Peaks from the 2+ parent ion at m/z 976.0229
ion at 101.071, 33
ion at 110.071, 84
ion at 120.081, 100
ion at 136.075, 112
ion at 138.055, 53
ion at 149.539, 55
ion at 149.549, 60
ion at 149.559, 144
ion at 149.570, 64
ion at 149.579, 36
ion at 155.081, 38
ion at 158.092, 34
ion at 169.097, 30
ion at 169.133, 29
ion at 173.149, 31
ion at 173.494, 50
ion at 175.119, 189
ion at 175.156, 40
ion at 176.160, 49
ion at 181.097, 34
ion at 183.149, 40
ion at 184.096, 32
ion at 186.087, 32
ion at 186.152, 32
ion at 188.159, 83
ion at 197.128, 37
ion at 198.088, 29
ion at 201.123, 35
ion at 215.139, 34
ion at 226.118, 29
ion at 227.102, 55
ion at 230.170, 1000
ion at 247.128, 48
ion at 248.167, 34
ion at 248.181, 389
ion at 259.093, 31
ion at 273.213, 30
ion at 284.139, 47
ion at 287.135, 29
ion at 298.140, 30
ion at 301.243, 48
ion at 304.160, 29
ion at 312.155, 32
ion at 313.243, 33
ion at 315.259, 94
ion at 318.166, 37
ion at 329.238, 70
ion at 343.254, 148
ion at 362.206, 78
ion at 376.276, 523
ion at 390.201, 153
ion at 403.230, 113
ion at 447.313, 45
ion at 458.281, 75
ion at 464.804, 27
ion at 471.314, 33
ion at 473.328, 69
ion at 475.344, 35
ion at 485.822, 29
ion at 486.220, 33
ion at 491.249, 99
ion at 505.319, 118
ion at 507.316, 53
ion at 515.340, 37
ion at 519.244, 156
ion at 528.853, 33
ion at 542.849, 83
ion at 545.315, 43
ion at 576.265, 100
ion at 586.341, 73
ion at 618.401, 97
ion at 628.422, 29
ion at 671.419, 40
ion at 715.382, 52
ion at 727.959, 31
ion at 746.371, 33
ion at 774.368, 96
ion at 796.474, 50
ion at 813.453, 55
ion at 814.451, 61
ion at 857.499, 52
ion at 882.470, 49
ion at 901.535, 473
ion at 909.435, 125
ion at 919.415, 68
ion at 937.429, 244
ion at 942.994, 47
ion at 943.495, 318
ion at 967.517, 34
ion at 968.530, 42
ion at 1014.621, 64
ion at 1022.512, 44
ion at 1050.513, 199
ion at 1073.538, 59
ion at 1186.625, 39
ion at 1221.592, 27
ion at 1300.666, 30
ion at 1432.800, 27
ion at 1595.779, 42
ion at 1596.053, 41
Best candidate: (tmt)-C(cam)EGPTYLPWLEK(tmt)
Estimated probability: 99%
Calculated mass: 1950.0327 Da
Error: -0.7 ppm
Intensity explained: 46%
Cleavages seen: 9 of 11
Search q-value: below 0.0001
Precursor neutral mass: 1950.031 Da
Labelled peaks: 230.170 cleaved tag | 376.276 y1 | 901.535 y5 | 937.429 b6 | 1050.513 b7 | 519.244 b2 | 390.201 b1 | 909.435 a6 | 505.319 y2 | 136.075 imm Y | 576.265 b3 | 491.249 a2 | 618.401 y3 | 774.368 b5 | 362.206 a1 | 919.415 b6-H2O | 1014.621 y6 | 1022.512 a7 | 967.517 parent-NH3(2+) | 746.371 a5 | 1432.800 y10

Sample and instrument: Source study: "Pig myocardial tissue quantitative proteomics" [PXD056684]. Taxon: Sus scrofa domesticus. The study asks how low cumulative doses of doxorubicin affect the myocardium of pigs with pre-existing left ventricular pressure overload from aortic banding. Sixteen pigs were split into control, doxorubicin, banding and banding plus doxorubicin groups, and the heart tissue was analysed by TMT10plex quantitative proteomics, with groups mixed within each multiplex run. Experimental condition: strain: Large White; material: myocardial tissue. The proteins were cleaved with trypsin. Tandem mass spectra were obtained on Orbitrap Fusion by means of HCD fragmentation.